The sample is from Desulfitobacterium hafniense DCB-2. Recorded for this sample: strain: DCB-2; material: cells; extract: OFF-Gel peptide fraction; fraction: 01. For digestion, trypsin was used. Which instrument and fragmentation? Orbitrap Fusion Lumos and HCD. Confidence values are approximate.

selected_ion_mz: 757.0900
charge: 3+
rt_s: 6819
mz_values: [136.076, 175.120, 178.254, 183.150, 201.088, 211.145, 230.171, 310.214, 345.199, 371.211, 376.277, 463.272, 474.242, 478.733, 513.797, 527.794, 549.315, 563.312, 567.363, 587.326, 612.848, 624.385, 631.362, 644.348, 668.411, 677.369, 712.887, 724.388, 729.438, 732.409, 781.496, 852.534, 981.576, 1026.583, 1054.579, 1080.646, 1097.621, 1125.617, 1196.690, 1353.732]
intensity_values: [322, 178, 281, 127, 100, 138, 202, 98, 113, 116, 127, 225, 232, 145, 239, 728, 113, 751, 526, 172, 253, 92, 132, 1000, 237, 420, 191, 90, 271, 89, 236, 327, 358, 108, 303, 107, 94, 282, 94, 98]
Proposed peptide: [TMT6plex]-RPEELAEAVEALTPLVM[Oxidation]R - 99%
Modifications: a TMT 6/10/11-plex tag on the N-terminus and oxidation on M17; Theoretical neutral mass: 2268.2351 Da; Error: +5.8 ppm; Protein: Uroporphyrinogen decarboxylase (URO-D) domain-containing protein (Dhaf_0721, B8FVZ9); Protein positions: 207-224
Peak identities: 175.12 y1; 230.17 whole tag; 310.21 int PLV; 371.21 b4^2; 463.27 b6^2; 527.79 b7^2; 563.31 b8^2; 567.36 y5-CH4SO; 612.85 b9^2; 631.36 y5; 668.41 y6-CH4SO; 677.37 b10^2; 712.89 b11^2; 724.39 b4-NH3; 732.41 y6; 781.50 y7-CH4SO; 852.53 y8-CH4SO; 981.58 y9-CH4SO; 1026.58 a7; 1054.58 b7; 1080.65 y10-CH4SO; 1097.62 a8; 1125.62 b8; 1353.73 b10